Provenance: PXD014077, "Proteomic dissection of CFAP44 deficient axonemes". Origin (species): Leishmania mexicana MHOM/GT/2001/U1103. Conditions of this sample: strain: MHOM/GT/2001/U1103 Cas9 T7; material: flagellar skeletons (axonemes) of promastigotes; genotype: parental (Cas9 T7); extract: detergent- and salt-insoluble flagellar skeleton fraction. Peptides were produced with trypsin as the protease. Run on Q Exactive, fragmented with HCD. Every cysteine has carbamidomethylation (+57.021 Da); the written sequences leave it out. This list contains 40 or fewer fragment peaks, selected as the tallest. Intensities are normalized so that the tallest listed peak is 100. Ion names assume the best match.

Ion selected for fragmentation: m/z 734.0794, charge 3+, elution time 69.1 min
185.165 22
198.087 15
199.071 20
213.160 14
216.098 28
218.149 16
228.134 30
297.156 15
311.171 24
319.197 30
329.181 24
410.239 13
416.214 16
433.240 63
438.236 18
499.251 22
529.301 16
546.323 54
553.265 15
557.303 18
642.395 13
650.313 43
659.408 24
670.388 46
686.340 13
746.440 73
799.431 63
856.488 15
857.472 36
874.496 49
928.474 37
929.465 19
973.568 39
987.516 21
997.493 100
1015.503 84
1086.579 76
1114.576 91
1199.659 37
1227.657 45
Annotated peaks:
ion	m/z
b_9-H2O	997.493
b_10	1114.576
b_9	1015.503
a_10	1086.579
y_7	746.440
b_7	799.431
y_4	433.240
y_5	546.323
y_8	874.496
b_6	670.388
b_11	1227.657
y_9	973.568
a_11	1199.659
b_8	928.474
y_8-NH3	857.472
internal VQ	228.134
y_3	319.197
internal QS	216.098
y_6	659.408
internal QSI-H2O	311.171
internal QSI	329.181
b_9-H2O++	499.251
internal VL-CO	185.165
a_9	987.516
b_5	557.303
y_2	218.149
y_4-NH3	416.214
y_5-NH3	529.301
internal QS-H2O	198.087
y_8-H2O	856.488
internal VL	213.160
a_6	642.395
Interpretation: LARDTLEESVLVQSIINTAK, almost certain, 99%
Chemical formula: C95H166N26O33; Calculated mass: 2199.2111 Da; Error: +2.4 ppm; Explained intensity: 89%; Backbone bonds with an ion: 14 of 19; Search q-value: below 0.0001; Measured neutral mass: 2199.216 Da; Order not fixed by the main ion series: L1-T5, A19-K20